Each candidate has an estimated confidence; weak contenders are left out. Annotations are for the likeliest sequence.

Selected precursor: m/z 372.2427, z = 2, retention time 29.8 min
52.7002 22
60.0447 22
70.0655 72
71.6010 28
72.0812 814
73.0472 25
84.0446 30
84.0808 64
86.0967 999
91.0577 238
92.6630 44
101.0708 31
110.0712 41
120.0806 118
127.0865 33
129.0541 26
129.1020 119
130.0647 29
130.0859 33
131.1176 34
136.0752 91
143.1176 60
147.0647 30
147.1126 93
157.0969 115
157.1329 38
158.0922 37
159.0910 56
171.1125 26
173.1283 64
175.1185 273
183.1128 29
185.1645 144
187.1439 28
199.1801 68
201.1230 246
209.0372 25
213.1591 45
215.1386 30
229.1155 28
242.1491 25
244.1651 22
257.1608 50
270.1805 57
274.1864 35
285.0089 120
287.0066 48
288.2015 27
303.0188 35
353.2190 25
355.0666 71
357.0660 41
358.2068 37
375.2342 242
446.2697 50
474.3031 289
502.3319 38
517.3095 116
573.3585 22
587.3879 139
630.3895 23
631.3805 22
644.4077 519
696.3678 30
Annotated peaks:
175.12 y(1) +R
274.19 y(2) +V
375.23 y(3) +T
474.30 y(4) +V
587.39 y(5) +L
644.41 y(6) +G
157.10 b(2) +VG
270.18 b(3) +L
158.09 y(1)-17
257.16 y(2)-17
358.21 y(3)-17
129.10 a(2)
143.12 internal-GL-28
171.11 internal-GL
173.13 internal-VT-28
183.11 internal-VT-18
185.16 internal-LV-28
201.12 internal-VT
213.16 internal-LV
72.08 Imm-V
86.10 Imm-L/I
Leading candidate: VGLVTVR [0.99]
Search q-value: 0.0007 | Source protein: IgGFc-binding protein (FCGBP, Q9Y6R7) | Organism: Homo sapiens

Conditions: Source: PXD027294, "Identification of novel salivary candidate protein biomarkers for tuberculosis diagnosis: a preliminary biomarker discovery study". Sample: Homo sapiens. Sample details: material: saliva. Digestion protease: trypsin. The measurements used Q Exactive as the mass spectrometer and HCD for fragmentation.